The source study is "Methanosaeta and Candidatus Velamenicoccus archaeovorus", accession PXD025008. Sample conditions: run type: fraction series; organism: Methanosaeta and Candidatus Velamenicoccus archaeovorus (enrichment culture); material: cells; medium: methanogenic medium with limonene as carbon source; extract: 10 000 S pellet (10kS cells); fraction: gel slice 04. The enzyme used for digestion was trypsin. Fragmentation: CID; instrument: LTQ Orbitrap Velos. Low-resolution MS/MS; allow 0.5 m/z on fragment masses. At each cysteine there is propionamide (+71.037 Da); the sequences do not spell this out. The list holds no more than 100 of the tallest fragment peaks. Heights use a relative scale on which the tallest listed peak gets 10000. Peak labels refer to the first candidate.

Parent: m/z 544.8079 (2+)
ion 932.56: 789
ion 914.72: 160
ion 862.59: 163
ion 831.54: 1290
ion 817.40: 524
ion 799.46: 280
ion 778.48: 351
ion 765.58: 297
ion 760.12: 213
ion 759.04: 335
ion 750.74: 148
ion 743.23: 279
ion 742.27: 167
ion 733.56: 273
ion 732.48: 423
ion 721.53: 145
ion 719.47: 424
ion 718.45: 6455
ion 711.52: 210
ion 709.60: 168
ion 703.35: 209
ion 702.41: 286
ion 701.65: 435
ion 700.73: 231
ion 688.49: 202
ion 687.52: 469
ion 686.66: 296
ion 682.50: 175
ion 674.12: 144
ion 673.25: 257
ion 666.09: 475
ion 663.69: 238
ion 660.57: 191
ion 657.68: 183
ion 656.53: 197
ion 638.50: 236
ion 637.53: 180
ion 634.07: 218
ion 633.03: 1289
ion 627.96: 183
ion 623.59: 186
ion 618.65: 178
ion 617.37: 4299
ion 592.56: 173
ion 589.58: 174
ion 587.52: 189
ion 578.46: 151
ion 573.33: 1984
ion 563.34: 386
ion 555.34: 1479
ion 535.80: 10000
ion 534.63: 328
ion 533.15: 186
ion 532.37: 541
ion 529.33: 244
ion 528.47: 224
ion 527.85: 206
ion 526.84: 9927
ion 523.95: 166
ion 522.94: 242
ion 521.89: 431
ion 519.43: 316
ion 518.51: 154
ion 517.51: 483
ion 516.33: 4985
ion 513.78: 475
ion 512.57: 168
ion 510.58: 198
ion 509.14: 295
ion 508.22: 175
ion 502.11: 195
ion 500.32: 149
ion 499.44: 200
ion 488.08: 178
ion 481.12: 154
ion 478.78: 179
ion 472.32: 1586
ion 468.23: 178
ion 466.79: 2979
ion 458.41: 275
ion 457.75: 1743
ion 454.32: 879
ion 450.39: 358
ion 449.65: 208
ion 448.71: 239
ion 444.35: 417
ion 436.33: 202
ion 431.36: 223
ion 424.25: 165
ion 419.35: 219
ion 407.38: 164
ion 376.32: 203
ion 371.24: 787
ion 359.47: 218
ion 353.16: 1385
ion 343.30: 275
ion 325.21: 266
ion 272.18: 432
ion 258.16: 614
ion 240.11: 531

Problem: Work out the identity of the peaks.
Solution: 272.18 = y2 +PR, 419.35 = y3 +F, 516.33 = y4 +P, 617.37 = y5 +T, 718.45 = y6 +T, 831.54 = y7 +L, 932.56 = y8 +T, 466.79 = y8^2, 258.16 = b3 +GVT, 371.24 = b4 +L, 472.32 = b5 +T, 573.33 = b6 +T, 817.40 = b8 +PF, 457.75 = y8-18^2, 240.11 = b3-18, 353.16 = b4-18, 454.32 = b5-18, 555.34 = b6-18, 799.46 = b8-18, 343.30 = a4, 444.35 = a5, 535.80 = prec-18^2, 517.51 = y4 isotope, 719.47 = y6 isotope

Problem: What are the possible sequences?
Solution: GVTLTTPFPR
Assignment confidence: firm
Also possible: none

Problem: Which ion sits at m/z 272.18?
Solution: Ion y2 is the peak at m/z 272.18: the last 2 residues (PR), charge 1+.

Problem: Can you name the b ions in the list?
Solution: b3, b4, b5, b6 and b8.